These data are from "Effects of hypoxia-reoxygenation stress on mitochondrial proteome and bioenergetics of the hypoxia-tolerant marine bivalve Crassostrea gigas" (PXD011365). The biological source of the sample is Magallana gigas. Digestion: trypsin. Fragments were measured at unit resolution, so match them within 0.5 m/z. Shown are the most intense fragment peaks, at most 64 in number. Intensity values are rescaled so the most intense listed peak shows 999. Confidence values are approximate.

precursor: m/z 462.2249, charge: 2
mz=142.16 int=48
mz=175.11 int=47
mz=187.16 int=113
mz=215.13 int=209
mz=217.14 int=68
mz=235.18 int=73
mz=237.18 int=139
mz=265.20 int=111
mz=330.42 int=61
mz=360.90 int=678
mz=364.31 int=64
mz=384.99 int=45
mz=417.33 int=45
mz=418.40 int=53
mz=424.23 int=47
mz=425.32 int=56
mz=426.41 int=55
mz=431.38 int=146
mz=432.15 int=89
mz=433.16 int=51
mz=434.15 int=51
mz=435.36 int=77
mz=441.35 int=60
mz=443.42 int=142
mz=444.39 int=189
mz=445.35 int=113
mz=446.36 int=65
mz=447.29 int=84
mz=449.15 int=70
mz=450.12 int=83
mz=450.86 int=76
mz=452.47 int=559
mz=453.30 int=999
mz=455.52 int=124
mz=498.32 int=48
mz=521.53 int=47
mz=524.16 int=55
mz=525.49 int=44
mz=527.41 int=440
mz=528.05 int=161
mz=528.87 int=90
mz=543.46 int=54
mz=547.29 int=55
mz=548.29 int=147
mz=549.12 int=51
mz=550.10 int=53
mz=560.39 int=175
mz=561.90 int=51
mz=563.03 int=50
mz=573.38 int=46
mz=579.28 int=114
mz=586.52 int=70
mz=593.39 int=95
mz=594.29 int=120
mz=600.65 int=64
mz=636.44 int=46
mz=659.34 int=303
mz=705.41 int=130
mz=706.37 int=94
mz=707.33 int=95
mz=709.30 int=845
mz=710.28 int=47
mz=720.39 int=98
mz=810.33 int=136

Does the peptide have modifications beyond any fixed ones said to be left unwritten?
No reportable modification.

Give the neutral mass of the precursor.
Multiplying (m/z − 1.00728) by 2 gives a neutral mass of 922.435 Da.

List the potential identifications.
LTDFDNAK
Estimated confidence: highly likely, 95%
Not ruled out: none

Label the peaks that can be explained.
187.16 a2, 215.13 b2, 447.29 y4, 453.30 p-H2O++, 594.29 y5, 709.30 y6, 710.28 y6 isotope, 810.33 y7

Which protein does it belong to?
SH3 domain-containing protein (A0A8W8NG42), residues 726 to 733.

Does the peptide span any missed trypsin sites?
No missed sites.

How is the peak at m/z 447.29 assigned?
What appears at m/z 447.29 is y4, namely the last 4 residues (DNAK), charge 1+.